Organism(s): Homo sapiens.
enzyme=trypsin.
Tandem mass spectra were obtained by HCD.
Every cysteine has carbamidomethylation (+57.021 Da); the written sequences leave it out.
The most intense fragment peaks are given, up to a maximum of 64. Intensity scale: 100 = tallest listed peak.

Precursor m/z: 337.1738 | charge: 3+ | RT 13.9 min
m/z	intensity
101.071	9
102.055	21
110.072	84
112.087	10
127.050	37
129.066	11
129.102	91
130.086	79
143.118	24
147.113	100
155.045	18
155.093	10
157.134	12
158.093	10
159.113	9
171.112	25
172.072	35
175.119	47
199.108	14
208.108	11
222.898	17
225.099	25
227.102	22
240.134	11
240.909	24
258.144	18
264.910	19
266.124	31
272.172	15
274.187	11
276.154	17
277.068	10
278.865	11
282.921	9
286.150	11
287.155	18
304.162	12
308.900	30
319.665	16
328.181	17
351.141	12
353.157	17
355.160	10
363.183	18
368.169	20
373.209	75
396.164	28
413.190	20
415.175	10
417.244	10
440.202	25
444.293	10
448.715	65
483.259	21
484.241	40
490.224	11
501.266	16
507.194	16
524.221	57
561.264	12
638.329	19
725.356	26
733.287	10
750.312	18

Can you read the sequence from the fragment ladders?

With m/z 337.1738 and charge 3+, the precursor has a neutral mass of 1008.500 Da.

The y ions, taken from the C-terminus, build up from water plus a proton (19.018):
y1 147.113: +128.095 = K
y2 276.154: +129.041 = E
y3 373.209: +97.055 = P
y4 501.266: +128.057 = Q
y5 638.329: +137.063 = H
y6 725.356: +87.027 = S
What is left from the last y ion to MH+: 284.15 = possibly Q + R (order not shown)

From these steps alone: [284.15]SHQPEK.

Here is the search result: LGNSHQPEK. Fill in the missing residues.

284.15 Da is LGN, whose residues add up to 284.148.
The peptide's calculated mass is 1008.499 Da.

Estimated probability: 0.99
Fragment annotation: 147.113 [y1], 129.102 [y1-H2O], 110.072 [immonium H], 130.086 [y1-NH3], 373.209 [y3], 448.715 [y8 2+], 484.241 [y4-NH3], 172.072 [int(GN)], 266.124 [int(HQ)], 396.164 [int(GNSH)], 725.356 [y6], 225.099 [int(SH)], 440.202 [y8-NH3 2+], 171.112 [b2], 143.118 [a2], 227.102 [int(PE)], 483.259 [y4-H2O], 102.055 [immonium E], 638.329 [y5], 258.144 [y2-H2O], 363.183 [y6 2+], 353.157 [int(SHQ)], 276.154 [y2], 501.266 [y4], 319.665 [y5 2+], 199.108 [int(PE-CO)], 355.160 [b4-NH3], 101.071 [immonium Q]